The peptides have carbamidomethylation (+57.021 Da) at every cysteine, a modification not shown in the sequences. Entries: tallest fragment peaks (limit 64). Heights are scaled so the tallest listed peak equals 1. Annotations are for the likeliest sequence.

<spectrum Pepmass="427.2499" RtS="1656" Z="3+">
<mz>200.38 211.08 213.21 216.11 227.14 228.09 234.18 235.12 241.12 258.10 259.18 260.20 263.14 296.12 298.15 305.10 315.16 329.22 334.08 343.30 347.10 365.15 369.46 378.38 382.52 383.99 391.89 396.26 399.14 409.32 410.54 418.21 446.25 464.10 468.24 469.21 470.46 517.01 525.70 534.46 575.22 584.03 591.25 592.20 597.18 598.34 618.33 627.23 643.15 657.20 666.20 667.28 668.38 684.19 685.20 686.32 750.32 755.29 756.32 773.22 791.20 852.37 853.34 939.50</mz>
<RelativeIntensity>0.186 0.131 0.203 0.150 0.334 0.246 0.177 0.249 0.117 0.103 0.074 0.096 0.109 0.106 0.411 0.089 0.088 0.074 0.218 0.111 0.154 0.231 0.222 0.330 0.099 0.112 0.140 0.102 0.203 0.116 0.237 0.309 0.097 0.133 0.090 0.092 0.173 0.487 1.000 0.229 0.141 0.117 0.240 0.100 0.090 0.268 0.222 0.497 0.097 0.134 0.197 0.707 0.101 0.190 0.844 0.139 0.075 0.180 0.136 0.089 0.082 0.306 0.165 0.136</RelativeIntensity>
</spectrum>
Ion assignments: 213.21 [b2], 260.20 [y2], 329.22 [y3-18], 347.10 [y3], 378.38 [y7^2+], 470.46 [y9^2+], 517.01 [y5], 534.46 [y10^2+], 584.03 [y11^2+], 618.33 [y6], 755.29 [y7], 852.37 [y8], 853.34 [y8 isotope], 939.50 [y9]
Sequence: LVQSPHTGISIK
P(correct): 99%
Molecular formula: C57H98N16O17
Calculated mass: 1278.7296 Da
Precursor error: -1.3 ppm
Share of listed intensity explained: 22%
Protein: Heat-inducible transcription repressor HrcA (hrcA, P25499)
Organism: Bacillus subtilis
Precursor neutral mass: 1278.728 Da
Order taken from the database: G8-I9, I11-K12

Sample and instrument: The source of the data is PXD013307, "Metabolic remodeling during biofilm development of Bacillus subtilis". The specimen is from Bacillus subtilis subsp. subtilis NCIB 3610 = ATCC 6051 = DSM 10. Experimental condition: strain: NCIB 3610; material: pellicle biofilm cells; time: 32 h. Proteins were proteolysed with trypsin. The experiment used HCD for fragmentation. Fragment masses are of low resolution, good to about 0.5 m/z.